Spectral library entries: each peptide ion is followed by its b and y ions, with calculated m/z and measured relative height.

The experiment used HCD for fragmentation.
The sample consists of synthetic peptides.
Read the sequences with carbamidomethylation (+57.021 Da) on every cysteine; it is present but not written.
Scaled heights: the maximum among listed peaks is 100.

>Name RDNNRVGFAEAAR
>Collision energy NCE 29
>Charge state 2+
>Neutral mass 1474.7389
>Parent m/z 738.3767
mass,height,Annotation
1301.635,3,b12
1204.618,7,y11
1159.560,3,b10
976.532,3,y9
820.431,2,y8
721.363,32,y7
660.326,100,y12(2+)
651.321,21,b12(2+)
602.813,6,y11(2+)
580.284,2,b10(2+)
500.221,4,b4
317.193,10,y3
272.135,11,b2
175.119,7,y1

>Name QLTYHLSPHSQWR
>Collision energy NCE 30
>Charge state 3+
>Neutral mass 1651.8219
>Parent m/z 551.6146
mass,height,Annotation
1010.517,28,y8
897.433,67,y7
843.436,5,b7
810.401,94,y6
762.889,5,y12(2+)
713.348,36,y5
706.347,71,y11(2+)
655.823,26,y10(2+)
643.320,3,b5
576.289,100,y4
574.291,79,y9(2+)
505.762,15,y8(2+)
489.257,15,y3
449.220,29,y7(2+)
422.222,21,b7(2+)
405.704,75,y6(2+)
361.198,3,y2
357.178,44,y5(2+)
343.198,3,b3
242.150,16,b2
175.119,16,y1

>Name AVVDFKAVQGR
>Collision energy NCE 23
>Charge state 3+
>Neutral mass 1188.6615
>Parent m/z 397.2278
mass,height,Annotation
920.495,1,y8
805.468,2,y7
731.409,1,b7
660.372,1,b6
658.399,3,y6
559.819,6,y10(2+)
530.305,12,y5
510.285,100,y9(2+)
460.751,24,y8(2+)
459.267,4,y4
403.238,23,y7(2+)
360.199,2,y3
329.703,4,y6(2+)
270.181,1,b3
232.140,1,y2
175.119,1,y1
171.113,16,b2

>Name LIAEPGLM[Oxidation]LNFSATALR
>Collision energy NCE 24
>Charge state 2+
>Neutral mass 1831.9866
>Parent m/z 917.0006
mass,height,Annotation
1658.882,1,b16
1606.826,3,y15
1535.789,2,y14
1406.746,33,y13
1309.693,3,y12
1252.672,1,y11
1139.588,6,y10
1068.576,1,b10
992.552,6,y9
954.533,1,b9
879.468,5,y8
860.459,1,y16(2+)
841.449,2,b8
803.917,4,y15(2+)
768.398,6,y14(2+)
765.425,3,y7
703.877,100,y13(2+)
694.413,2,b7
655.350,1,y12(2+)
626.840,1,y11(2+)
618.357,3,y6
581.329,1,b6
531.325,1,y5
460.288,2,y4
427.255,9,b4
359.240,1,y3
298.213,8,b3
288.203,1,y2
227.175,8,b2
175.119,1,y1

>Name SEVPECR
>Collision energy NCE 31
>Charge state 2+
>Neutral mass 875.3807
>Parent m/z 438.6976
mass,height,Annotation
660.313,21,y5
561.245,100,y4
464.192,7,y3
335.150,22,y2
330.660,2,y5(2+)
316.150,2,b3
281.126,24,y4(2+)
217.082,74,b2
175.119,4,y1

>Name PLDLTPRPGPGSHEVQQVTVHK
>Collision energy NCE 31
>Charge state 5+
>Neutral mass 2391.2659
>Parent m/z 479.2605
mass,height,Annotation
841.436,8,b16(2+)
800.416,8,y15(2+)
777.407,14,b15(2+)
727.873,18,b14(2+)
689.708,5,y19(3+)
663.352,8,b13(2+)
646.341,7,y11(2+)
618.331,100,y17(3+)
603.980,14,b17(3+)
594.822,5,b12(2+)
583.356,11,y5
561.293,40,b16(3+)
518.607,24,b15(3+)
485.584,26,b14(3+)
484.288,50,y4
442.570,3,b13(3+)
439.255,6,b4
383.240,11,y3
326.171,8,b3
284.172,22,y2
242.648,3,y4(2+)
211.144,13,b2
147.113,16,y1

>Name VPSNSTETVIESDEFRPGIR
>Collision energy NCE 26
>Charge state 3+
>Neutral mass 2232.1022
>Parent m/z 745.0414
mass,height,Annotation
1791.840,3,b16
1067.524,33,y19(2+)
1018.998,100,y18(2+)
975.482,34,y17(2+)
918.460,33,y16(2+)
874.944,31,y15(2+)
824.420,20,y14(2+)
816.373,6,b8
759.899,21,y13(2+)
709.375,8,y12(2+)
659.841,14,y11(2+)
603.299,5,y10(2+)
538.778,8,y9(2+)
485.235,3,b5
442.277,5,y4
437.748,8,y7(2+)
398.203,6,b4
373.227,6,y6(2+)
284.160,4,b3
197.128,17,b2
175.119,6,y1

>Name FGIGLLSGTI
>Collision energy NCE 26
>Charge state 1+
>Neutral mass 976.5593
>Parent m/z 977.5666
mass,height,Annotation
846.472,56,b9
830.498,6,y9
773.477,15,y8
745.424,28,b8
688.403,38,b7
660.393,47,y7
603.371,12,y6
601.371,81,b6
490.287,49,y5
488.287,100,b5
377.203,7,y4
375.203,37,b4
318.181,5,b3
290.171,3,y3

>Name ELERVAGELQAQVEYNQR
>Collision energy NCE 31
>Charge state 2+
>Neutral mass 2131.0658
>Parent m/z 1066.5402
mass,height,Annotation
1604.803,27,y14
1552.797,43,b14
1505.734,35,y13
1434.697,30,y12
1324.686,18,b12
1248.633,36,y10
1196.627,17,b11
1125.590,24,b10
1007.490,20,y8
1002.019,100,y17(2+)
997.531,22,b9
945.477,21,y16(2+)
936.453,16,y7
884.447,36,b8
880.956,98,y15(2+)
580.284,58,y4
563.299,14,b10(2+)
243.134,15,b2
175.119,42,y1

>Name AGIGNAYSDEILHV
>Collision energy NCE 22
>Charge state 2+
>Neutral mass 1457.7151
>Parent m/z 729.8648
mass,height,Annotation
1217.580,39,y11
1204.584,7,b12
1160.558,19,y10
1091.500,5,b11
1046.515,33,y9
978.416,4,b10
975.478,100,y8
849.374,4,b9
812.415,76,y7
734.347,4,b8
725.383,20,y6
694.346,17,y13(2+)
671.325,31,b13(2+)
665.836,44,y12(2+)
647.315,14,b7
610.356,10,y5
609.293,18,y11(2+)
580.783,4,y10(2+)
523.761,2,y9(2+)
484.251,36,b6
481.313,14,y4
413.214,24,b5
368.229,16,y3
299.171,24,b4
255.145,39,y2
242.150,22,b3